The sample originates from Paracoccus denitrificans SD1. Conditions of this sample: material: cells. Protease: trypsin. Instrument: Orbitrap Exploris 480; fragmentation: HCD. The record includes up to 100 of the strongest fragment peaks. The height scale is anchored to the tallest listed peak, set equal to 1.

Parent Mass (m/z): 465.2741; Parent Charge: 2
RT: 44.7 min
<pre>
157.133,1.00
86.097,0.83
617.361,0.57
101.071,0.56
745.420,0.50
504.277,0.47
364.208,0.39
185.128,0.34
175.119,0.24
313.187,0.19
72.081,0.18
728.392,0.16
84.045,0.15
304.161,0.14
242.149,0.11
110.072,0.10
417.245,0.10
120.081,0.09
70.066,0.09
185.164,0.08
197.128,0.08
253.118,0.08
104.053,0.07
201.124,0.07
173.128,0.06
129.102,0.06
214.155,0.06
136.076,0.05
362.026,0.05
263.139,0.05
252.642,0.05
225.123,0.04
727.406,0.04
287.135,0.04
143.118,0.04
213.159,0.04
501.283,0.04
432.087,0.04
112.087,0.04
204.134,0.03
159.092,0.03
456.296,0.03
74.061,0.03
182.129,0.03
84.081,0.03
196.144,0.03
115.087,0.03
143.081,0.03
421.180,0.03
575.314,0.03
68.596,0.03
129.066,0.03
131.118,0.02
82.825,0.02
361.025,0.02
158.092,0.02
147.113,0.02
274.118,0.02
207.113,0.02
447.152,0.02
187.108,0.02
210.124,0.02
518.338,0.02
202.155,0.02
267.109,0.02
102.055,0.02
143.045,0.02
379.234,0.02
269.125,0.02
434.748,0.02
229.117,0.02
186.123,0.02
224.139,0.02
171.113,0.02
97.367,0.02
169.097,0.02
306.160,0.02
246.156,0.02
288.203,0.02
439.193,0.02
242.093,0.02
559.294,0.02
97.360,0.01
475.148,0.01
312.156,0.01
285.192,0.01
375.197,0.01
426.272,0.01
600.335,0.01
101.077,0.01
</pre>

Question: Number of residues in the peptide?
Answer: 8 amino acid residues.

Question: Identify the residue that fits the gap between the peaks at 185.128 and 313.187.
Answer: The spacing of 128.059 matches glutamine (Q), whose residue mass is 128.059.

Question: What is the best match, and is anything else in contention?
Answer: ALQLSIER
Estimated confidence: confident

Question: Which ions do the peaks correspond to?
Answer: y(1) (175.119) | y(2) (304.161) | y(3) (417.245) | y(4) (504.277) | y(4)++ (252.642) | y(5) (617.361) | y(6) (745.420) | b(2) (185.128) | b(3) (313.187) | b(4) (426.272) | y(1)-NH3 (158.092) | y(2)-NH3 (287.135) | y(5)-NH3 (600.335) | y(6)-H2O (727.406) | y(6)-NH3 (728.392) | y(6)-H2O++ (364.208) | a(2) (157.133) | a(3) (285.192) | internal LS-CO (173.128) | internal LS (201.124) | internal LQ-CO (214.155) | internal LQ (242.149) | immonium E-H2O (84.045) | immonium L/I (86.097) | immonium Q (101.071) | immonium E (102.055) | immonium R-NH3 (112.087)

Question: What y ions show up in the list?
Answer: y1, y2, y3, y4, y5 and y6.